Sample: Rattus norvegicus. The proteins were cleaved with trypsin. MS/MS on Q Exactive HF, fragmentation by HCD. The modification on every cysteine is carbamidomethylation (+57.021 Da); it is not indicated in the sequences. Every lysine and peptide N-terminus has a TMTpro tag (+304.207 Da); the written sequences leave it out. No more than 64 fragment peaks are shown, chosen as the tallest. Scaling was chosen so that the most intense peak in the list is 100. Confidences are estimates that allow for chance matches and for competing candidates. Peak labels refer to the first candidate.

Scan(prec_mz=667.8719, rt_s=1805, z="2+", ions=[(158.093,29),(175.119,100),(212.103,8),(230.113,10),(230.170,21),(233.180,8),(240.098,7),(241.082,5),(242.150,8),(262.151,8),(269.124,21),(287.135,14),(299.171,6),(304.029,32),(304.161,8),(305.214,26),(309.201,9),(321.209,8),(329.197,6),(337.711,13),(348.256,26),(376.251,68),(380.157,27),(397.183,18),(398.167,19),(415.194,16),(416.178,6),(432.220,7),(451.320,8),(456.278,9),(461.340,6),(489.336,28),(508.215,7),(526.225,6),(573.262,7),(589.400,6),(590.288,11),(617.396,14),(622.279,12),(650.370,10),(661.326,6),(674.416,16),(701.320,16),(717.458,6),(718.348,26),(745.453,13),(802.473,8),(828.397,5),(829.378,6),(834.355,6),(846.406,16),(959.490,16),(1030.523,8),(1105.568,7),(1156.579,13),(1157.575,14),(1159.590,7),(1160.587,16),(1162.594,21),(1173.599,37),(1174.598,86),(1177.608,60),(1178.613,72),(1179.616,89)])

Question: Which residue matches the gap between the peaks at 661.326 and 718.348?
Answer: Observed difference: 57.022. Matching residue: glycine (G). Residue mass: 57.021.

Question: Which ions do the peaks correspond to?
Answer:
* 158.093 = y1-NH3
* 175.119 = y1
* 212.103 = internal-AGT-H2O
* 230.113 = internal-AGT
* 287.135 = y2-NH3
* 299.171 = internal-IQG
* 304.161 = y2
* 305.214 = intact tag
* 348.256 = a1
* 376.251 = b1
* 415.194 = y3-NH3
* 416.178 = internal-GTQE
* 432.220 = y3
* 461.340 = a2
* 489.336 = b2
* 573.262 = y5-NH3
* 589.400 = a3
* 590.288 = y5
* 617.396 = b3
* 661.326 = y6
* 674.416 = b4
* 701.320 = y7-NH3
* 717.458 = a5
* 718.348 = y7
* 745.453 = b5
* 802.473 = b6
* 828.397 = y8-H2O
* 829.378 = y8-NH3
* 846.406 = y8
* 959.490 = y9

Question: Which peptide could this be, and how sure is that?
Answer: {"AIQGAGTQER": "99%"}

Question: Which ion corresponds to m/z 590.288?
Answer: Peak m/z 590.288 -> y5: the last 5 residues (GTQER), charge 1+.

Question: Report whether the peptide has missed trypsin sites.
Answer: No, none.

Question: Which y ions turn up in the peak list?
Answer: y1, y2, y3, y5, y6, y7, y8 and y9.